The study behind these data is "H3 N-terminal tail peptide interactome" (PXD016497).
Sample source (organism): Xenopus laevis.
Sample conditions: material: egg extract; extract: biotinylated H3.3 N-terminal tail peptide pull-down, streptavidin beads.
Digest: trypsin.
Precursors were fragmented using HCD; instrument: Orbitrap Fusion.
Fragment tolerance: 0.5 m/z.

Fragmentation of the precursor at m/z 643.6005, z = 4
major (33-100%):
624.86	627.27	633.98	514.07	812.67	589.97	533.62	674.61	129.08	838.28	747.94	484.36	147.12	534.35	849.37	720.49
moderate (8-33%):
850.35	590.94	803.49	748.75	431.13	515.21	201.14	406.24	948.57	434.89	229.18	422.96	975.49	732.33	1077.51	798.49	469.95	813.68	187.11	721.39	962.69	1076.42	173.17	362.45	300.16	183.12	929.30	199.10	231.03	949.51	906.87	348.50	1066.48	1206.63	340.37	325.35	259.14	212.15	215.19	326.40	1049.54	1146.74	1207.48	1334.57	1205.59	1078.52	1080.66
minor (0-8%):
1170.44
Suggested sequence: LRESTHSGVVLSVEEVEAGFKGLK (0.99)
Calculated mass: 2570.3704 Da | Error: +1.0 ppm | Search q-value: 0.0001 | Species: Xenopus laevis | Neutral mass: 2570.373 Da | Order not fixed by the main ion series: L1-S7, L11-S12, G19-L23
Fragment ions: 129.08 is y1-H2O, 147.12 is y1, 300.16 is y3-NH3, 325.35 is y6++, 406.24 is b7++, 434.89 is b8++, 484.36 is b9++, 533.62 is b10++, 624.86 is b12-H2O++, 633.98 is b12++, 674.61 is b13-H2O++, 720.49 is y7, 721.39 is y7 M+1, 747.94 is b14++, 812.67 is b15++, 849.37 is y8, 948.57 is y9, 1049.54 is b10-NH3, 1066.48 is b10, 1077.51 is y10, 1078.52 is y10 M+1, 1206.63 is y11, 1207.48 is y11 M+1